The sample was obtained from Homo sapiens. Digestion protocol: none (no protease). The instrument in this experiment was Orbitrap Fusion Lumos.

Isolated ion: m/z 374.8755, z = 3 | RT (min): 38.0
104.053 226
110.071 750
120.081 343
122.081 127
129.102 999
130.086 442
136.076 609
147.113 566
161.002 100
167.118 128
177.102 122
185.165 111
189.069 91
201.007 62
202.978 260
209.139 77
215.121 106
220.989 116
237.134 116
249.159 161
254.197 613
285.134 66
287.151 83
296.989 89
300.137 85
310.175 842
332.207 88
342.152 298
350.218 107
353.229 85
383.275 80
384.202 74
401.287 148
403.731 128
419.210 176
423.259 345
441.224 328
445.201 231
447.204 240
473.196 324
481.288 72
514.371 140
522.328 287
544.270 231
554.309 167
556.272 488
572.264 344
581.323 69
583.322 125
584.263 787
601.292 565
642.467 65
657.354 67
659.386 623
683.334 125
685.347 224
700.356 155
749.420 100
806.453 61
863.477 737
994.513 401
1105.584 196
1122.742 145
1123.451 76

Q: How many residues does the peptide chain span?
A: 9 amino acid residues.

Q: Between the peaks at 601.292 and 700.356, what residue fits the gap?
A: The residue mass of valine (V) is 99.068, which matches the gap of 99.064.

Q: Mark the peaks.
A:
147.113  y1+
310.175  y2+
423.259  y3+
522.328  y4+
659.386  y5+
806.453  y6+
403.731  y6++
863.477  y7+
994.513  y8+
601.292  b5+
700.356  b6+
129.102  y1-H2O+
130.086  y1-NH3+
300.137  b3-NH3+
447.204  b4-NH3+
584.263  b5-NH3+
683.334  b6-NH3+
189.069  int. MG
209.139  int. HV-CO
237.134  int. HV
285.134  int. FH
350.218  int. HVI
384.202  int. FHV
441.224  int. GFHV
473.196  int. MGFH
104.053  imm M
110.071  imm H
120.081  imm F
136.076  imm Y

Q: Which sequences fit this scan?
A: KMGFHVIYK
Probability correct: 0.99

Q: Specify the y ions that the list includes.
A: y1, y2, y3, y4, y5, y6, y7 and y8.

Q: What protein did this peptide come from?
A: Histone-lysine N-methyltransferase SETDB1 (SETDB1, Q15047), residues 620 to 628.